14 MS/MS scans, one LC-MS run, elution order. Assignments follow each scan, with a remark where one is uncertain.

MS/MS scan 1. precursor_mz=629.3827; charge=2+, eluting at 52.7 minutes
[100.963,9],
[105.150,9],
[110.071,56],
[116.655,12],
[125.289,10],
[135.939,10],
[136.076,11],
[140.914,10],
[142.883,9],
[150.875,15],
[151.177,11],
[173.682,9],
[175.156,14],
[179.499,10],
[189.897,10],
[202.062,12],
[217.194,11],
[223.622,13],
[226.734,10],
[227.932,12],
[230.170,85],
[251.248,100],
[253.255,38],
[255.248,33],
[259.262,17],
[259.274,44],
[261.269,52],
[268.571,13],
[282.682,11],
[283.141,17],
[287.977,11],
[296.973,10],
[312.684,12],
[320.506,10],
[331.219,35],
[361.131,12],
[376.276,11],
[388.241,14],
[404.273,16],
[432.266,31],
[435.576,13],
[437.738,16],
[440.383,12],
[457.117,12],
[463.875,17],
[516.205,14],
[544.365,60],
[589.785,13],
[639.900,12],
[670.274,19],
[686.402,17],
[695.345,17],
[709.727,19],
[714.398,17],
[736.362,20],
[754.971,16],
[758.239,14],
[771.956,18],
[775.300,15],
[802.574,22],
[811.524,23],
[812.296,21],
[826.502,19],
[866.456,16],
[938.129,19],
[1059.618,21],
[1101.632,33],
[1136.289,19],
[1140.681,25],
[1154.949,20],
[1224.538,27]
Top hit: unidentified

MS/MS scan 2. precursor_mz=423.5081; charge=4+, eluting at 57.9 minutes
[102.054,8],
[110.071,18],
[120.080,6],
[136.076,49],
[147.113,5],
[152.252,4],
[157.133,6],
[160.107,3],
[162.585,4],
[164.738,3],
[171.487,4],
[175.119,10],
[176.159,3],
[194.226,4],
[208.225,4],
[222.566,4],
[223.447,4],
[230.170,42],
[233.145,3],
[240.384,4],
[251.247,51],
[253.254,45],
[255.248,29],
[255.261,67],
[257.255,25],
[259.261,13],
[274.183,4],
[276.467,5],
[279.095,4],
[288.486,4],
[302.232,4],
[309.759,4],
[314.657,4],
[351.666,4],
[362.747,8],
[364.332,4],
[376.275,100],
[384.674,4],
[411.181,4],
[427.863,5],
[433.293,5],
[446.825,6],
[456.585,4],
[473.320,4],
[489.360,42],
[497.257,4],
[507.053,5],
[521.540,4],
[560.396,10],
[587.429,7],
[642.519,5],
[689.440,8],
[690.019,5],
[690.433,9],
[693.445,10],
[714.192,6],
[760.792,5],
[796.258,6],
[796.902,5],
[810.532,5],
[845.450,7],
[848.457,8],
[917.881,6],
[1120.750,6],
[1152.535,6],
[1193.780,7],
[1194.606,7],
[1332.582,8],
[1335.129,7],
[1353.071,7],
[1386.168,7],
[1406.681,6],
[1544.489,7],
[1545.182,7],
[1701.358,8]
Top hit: (tmt)-K(tmt)HYDEAIK(tmt) [90%]
Mass error: +0.6 ppm; Protein: Stress-induced-phosphoprotein 1 (MGAL_10B006565, A0A8B6HJH3); Residues: 398-405
Peak annotations:
102.054 → Imm-E
110.071 → Imm-H
136.076 → Imm-Y
230.170 → cleaved tag
362.747 → b2++
376.275 → y1
489.360 → y2
560.396 → y3
587.429 → b1
689.440 → y4

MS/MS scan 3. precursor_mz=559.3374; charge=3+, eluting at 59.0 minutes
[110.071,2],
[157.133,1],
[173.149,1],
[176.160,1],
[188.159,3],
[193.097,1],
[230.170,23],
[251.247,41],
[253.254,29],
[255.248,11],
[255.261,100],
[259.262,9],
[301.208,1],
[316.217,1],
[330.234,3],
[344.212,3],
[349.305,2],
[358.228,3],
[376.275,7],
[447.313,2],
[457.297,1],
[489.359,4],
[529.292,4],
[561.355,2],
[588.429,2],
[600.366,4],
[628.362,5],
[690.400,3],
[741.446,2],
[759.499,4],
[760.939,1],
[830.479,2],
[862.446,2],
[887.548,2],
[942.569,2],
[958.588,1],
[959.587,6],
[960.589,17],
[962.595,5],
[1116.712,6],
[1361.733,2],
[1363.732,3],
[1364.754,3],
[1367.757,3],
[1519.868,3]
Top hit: (tmt)-NLK(tmt)GDENAK(tmt) [90%]
Mass error: +1.8 ppm; Protein: Uncharacterized protein (MGAL_10B003754, A0A8B6D6S3); Residues: 176-184
Peak annotations:
230.170 → cleaved tag
316.217 → a1
344.212 → b1
376.275 → y1
447.313 → y2
457.297 → b2
561.355 → y3
690.400 → y4
862.446 → y6

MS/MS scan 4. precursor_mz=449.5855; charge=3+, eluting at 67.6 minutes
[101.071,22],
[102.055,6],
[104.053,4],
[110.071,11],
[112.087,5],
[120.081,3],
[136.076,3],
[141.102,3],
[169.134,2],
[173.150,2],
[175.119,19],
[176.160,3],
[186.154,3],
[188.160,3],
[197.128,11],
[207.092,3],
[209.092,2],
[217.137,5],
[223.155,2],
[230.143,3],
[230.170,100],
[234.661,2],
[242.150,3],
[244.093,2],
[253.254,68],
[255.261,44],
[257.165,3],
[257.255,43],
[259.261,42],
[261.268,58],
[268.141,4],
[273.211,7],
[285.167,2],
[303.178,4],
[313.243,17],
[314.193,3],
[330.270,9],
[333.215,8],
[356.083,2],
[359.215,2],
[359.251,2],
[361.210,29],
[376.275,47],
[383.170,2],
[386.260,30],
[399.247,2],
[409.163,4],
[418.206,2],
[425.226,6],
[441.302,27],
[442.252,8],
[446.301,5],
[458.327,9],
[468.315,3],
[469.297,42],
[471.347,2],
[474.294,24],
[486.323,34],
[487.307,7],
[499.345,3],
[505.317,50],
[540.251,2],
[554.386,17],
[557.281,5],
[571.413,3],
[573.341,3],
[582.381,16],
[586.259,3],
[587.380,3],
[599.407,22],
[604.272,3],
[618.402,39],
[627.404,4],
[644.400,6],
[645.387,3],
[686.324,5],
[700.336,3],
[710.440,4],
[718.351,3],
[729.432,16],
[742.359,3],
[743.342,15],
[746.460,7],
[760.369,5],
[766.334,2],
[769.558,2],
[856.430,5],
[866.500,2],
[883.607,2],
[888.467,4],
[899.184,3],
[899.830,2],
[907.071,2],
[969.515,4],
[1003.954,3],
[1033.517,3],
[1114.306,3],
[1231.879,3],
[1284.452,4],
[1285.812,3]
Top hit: (tmt)-MLLGEDQRR [90%]
Mass error: +0.6 ppm; Protein: VWFA domain-containing protein (MGAL_10B006511, A0A8B6CSF4); Residues: 414-422
Peak annotations:
101.071 → Imm-Q
102.055 → Imm-E
104.053 → Imm-M
112.087 → Imm-R-NH3
175.119 → y1
230.143 → y3++
230.170 → cleaved tag
314.193 → y2-NH3
333.215 → a1
361.210 → b1
442.252 → y3-NH3
446.301 → a2
474.294 → b2
557.281 → y4-NH3
587.380 → b3
644.400 → b4
686.324 → y5-NH3
742.359 → y6-H2O
743.342 → y6-NH3
760.369 → y6
856.430 → y7-NH3
888.467 → b6
969.515 → y8-NH3

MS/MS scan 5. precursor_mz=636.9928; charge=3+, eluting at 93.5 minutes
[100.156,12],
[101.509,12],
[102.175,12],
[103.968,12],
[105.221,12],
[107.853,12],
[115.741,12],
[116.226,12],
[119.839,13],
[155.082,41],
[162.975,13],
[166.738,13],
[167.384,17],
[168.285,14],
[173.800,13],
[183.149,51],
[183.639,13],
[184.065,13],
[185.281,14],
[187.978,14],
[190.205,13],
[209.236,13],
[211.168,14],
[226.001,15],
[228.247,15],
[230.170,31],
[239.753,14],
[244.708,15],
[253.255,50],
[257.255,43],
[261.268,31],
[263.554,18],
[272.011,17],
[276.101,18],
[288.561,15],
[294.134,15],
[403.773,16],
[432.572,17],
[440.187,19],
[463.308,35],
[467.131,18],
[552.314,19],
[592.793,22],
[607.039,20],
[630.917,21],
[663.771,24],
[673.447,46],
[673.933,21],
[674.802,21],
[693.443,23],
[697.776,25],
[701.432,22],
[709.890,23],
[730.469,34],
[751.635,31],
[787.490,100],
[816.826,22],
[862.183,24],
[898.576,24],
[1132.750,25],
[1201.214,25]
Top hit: no confident match

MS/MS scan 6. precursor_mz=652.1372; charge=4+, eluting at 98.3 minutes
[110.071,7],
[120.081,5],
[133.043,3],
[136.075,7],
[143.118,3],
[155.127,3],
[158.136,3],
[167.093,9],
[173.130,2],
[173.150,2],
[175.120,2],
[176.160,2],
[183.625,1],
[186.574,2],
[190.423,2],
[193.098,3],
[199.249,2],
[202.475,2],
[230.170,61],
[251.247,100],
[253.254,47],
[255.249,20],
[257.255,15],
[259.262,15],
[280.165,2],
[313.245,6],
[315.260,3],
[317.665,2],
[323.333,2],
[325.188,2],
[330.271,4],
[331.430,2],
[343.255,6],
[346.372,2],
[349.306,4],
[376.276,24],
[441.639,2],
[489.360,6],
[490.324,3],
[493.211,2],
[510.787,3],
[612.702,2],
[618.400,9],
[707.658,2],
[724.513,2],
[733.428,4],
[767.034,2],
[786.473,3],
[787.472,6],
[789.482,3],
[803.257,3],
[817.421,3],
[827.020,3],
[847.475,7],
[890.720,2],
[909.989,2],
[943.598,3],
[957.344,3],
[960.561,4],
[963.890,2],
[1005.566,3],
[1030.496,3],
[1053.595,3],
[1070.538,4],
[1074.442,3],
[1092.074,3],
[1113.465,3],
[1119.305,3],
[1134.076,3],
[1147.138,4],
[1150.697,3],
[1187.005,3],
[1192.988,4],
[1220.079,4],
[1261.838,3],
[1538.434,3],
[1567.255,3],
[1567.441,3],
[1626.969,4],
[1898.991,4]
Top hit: (tmt)-LK(tmt)QDTDK(tmt)ELNDELK(tmt) [90%]
Mass error: +2.0 ppm; Protein: C1q domain-containing protein (MGAL_10B067932, A0A8B6FZW1); Residues: 94-107
Peak annotations:
230.170 → cleaved tag
315.260 → a1
343.255 → b1
376.276 → y1
489.360 → y2
618.400 → y3
733.428 → y4
847.475 → y5
943.598 → b4
960.561 → y6

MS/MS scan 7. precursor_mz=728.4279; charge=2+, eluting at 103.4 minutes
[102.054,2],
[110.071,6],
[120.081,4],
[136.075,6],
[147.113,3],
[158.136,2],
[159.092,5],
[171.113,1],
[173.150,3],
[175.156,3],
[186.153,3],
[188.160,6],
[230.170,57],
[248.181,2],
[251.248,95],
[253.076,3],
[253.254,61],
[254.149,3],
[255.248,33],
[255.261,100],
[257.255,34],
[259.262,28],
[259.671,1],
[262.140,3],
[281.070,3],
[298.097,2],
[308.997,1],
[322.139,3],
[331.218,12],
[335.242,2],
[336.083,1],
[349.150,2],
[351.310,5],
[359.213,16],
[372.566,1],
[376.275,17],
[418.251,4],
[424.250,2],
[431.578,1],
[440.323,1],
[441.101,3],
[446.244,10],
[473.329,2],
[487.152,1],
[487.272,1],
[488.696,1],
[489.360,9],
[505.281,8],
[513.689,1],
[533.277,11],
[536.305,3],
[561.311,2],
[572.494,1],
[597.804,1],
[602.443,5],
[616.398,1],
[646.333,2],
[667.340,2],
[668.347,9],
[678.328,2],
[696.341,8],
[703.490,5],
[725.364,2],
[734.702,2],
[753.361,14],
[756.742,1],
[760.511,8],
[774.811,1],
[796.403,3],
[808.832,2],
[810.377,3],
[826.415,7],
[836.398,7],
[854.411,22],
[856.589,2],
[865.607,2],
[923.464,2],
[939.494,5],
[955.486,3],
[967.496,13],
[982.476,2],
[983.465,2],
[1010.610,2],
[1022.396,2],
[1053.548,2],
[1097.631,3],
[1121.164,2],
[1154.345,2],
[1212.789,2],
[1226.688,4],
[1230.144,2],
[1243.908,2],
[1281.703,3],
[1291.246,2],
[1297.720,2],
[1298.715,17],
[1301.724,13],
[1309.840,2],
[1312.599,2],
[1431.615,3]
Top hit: (tmt)-EQHTEIIK(tmt) [50%]
Peak annotations:
102.054 → Imm-E
110.071 → Imm-H
230.170 → cleaved tag
331.218 → a1
359.213 → b1
376.275 → y1
487.272 → b2
489.360 → y2
602.443 → y3
725.364 → b4
836.398 → b5-H2O
854.411 → b5
967.496 → b6
1097.631 → y7

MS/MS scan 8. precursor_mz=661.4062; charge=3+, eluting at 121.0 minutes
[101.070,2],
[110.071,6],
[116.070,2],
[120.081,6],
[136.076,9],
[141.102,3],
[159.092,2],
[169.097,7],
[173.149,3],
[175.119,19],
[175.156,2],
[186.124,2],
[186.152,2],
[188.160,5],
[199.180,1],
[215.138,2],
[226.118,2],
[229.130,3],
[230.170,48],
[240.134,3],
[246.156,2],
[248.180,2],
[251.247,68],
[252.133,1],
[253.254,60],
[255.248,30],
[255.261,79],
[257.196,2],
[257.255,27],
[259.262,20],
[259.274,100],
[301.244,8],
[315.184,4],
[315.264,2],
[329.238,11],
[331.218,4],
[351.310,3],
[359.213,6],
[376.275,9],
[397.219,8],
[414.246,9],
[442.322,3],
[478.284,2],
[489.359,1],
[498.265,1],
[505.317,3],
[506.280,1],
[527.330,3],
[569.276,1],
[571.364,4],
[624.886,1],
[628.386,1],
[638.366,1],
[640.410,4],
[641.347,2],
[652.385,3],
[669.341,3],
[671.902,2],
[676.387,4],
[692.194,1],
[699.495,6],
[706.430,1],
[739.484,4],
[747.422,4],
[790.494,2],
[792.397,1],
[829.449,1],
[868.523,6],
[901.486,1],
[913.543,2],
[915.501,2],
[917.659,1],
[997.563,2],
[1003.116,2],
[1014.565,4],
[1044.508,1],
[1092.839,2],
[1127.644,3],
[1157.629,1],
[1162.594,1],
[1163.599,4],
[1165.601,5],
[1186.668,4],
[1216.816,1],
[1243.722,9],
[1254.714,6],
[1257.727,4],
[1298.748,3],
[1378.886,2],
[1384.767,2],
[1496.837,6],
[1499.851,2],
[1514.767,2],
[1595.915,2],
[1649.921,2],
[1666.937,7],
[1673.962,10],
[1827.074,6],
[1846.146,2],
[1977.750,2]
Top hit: (tmt)-VLEGK(tmt)EEVLLPAAR [90%]
Mass error: -0.5 ppm; Protein: 6-phosphogluconolactonase (MGAL_10B018341, A0A8B6DR60); Residues: 206-219
Peak annotations:
175.119 → y1
229.130 → y2-NH3
230.170 → cleaved tag
246.156 → y2
301.244 → a1
329.238 → b1
397.219 → y4-NH3
414.246 → y4
442.322 → b2
527.330 → y5
571.364 → b3
628.386 → b4
640.410 → y6
671.902 → b8++
706.430 → y11++
739.484 → y7
868.523 → y8
997.563 → y9
1243.722 → b7

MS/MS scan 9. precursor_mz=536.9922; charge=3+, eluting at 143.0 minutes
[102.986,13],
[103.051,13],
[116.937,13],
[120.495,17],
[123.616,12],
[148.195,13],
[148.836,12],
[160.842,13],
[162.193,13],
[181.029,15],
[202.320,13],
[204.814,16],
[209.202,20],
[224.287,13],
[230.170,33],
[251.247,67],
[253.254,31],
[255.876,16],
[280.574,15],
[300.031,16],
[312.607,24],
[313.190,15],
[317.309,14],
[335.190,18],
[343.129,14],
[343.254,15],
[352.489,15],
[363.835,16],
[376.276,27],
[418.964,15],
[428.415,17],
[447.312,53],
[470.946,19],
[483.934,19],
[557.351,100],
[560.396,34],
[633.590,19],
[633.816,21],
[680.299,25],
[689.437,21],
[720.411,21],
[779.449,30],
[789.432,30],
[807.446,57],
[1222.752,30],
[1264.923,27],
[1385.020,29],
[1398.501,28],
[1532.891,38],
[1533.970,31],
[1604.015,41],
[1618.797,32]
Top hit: (tmt)-LVDYSIEIAK(tmt) [99%]
Mass error: +0.5 ppm; Protein: Link domain-containing protein (MGAL_10B058414, A0A8B6BRW7); Residues: 517-526
Peak annotations:
230.170 → cleaved tag
343.254 → b1
376.276 → y1
447.312 → y2
557.351 → b3
560.396 → y3
689.437 → y4
720.411 → b4
779.449 → a5
789.432 → b5-H2O
807.446 → b5

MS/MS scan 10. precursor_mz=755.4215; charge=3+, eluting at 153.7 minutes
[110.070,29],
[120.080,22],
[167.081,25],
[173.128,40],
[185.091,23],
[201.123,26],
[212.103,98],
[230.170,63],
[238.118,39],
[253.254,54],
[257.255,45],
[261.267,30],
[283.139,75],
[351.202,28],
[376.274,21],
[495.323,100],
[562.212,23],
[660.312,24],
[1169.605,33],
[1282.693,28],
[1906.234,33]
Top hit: unknown

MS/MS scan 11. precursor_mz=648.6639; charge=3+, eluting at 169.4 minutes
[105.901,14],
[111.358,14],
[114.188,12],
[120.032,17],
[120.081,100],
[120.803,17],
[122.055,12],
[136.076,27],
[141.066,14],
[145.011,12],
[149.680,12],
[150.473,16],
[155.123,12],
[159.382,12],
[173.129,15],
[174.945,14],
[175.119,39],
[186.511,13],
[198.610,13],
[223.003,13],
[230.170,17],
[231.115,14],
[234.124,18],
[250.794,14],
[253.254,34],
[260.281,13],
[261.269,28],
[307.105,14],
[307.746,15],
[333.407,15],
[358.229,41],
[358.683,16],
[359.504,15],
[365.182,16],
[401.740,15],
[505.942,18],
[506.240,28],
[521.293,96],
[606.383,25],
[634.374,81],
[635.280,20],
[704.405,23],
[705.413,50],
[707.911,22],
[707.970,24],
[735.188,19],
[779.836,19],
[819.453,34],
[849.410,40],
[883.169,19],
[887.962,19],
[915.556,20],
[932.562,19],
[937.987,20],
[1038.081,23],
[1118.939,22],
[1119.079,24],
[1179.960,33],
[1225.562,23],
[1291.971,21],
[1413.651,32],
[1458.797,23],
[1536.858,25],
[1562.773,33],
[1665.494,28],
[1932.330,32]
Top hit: (tmt)-GAYLANFETLEEAMR [99%]
Mass error: +1.9 ppm
Peak annotations:
120.081 → Imm-F
136.076 → Imm-Y
175.119 → y1
230.170 → cleaved tag
358.229 → b2
506.240 → y4
521.293 → b3
606.383 → a4
634.374 → b4
635.280 → y5
705.413 → b5
819.453 → b6
849.410 → y7

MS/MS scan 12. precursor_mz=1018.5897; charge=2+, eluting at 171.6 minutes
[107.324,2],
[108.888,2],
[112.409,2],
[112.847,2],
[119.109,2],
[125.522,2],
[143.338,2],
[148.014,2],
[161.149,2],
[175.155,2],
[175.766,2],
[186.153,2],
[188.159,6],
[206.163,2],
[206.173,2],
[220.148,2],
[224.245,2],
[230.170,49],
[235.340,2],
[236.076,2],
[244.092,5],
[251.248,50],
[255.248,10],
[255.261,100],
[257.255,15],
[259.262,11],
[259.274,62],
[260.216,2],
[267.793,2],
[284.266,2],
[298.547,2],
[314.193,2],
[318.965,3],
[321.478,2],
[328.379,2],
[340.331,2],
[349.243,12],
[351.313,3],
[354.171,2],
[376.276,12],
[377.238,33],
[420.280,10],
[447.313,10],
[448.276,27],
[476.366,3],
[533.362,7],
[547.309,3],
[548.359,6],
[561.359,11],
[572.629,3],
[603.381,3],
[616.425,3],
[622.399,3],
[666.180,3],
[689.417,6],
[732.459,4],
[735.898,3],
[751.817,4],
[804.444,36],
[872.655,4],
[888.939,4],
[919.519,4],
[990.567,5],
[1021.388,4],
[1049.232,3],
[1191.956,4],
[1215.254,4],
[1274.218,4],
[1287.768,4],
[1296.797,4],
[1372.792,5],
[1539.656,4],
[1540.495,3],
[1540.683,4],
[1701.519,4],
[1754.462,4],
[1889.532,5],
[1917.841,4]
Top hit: (tmt)-FAIQDITVEELTAK(tmt) [99%]
Mass error: +2.0 ppm; Protein: Calponin-homology (CH) domain-containing protein (MGAL_10B042695, A0A8B6EA34); Residues: 131-144
Peak annotations:
230.170 → cleaved tag
349.243 → a1
376.276 → y1
377.238 → b1
420.280 → a2
447.313 → y2
448.276 → b2
533.362 → a3
548.359 → y3
561.359 → b3
689.417 → b4
804.444 → b5

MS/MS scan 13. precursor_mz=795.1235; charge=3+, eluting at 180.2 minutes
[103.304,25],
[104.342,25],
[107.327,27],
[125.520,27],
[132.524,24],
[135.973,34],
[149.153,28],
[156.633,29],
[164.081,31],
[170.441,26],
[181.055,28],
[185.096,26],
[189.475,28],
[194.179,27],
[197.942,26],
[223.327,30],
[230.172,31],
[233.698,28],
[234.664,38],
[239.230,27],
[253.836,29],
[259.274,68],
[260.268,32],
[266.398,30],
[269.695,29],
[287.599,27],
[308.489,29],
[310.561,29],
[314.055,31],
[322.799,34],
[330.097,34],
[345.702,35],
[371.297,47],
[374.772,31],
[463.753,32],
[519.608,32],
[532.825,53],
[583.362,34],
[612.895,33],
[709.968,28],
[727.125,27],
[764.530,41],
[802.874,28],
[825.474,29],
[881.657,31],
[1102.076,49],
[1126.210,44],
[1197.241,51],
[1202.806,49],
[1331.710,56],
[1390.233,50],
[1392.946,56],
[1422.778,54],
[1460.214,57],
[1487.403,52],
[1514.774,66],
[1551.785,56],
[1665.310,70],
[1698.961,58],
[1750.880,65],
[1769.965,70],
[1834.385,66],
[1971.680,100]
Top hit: unknown

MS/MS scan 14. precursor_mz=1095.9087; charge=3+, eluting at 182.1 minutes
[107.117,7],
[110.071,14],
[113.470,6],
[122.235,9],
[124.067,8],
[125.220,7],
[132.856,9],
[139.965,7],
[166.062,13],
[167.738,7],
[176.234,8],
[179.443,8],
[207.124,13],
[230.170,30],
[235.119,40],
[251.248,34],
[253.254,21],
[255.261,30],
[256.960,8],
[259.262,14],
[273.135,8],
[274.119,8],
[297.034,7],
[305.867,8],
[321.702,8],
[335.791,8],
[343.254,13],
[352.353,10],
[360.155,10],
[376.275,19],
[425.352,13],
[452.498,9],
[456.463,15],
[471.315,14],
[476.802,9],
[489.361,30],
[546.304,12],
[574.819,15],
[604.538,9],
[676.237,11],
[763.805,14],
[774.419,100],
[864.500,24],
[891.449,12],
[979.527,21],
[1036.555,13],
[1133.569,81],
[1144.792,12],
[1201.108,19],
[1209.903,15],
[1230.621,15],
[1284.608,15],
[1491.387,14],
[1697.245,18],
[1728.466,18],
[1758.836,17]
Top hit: (tmt)-LQSTDPFDPPLIDPHYLENPYDIK(tmt) [90%]
Mass error: +1.0 ppm
Peak annotations:
110.071 → Imm-H
230.170 → cleaved tag
343.254 → b1
360.155 → internal-DPF
376.275 → y1
471.315 → b2
489.361 → y2
774.419 → b5
864.500 → y5
1133.569 → b8
1230.621 → b9

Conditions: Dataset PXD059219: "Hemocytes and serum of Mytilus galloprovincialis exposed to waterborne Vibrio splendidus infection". The specimen is from Mytilus galloprovincialis. The sample: run type: fraction series; material: hemocytes; tmt mix: 5 control and 5 Vibrio splendidus infected pools; fraction: high pH fraction 5. Proteolysis: trypsin. Instrument for these spectra: LTQ Orbitrap Elite.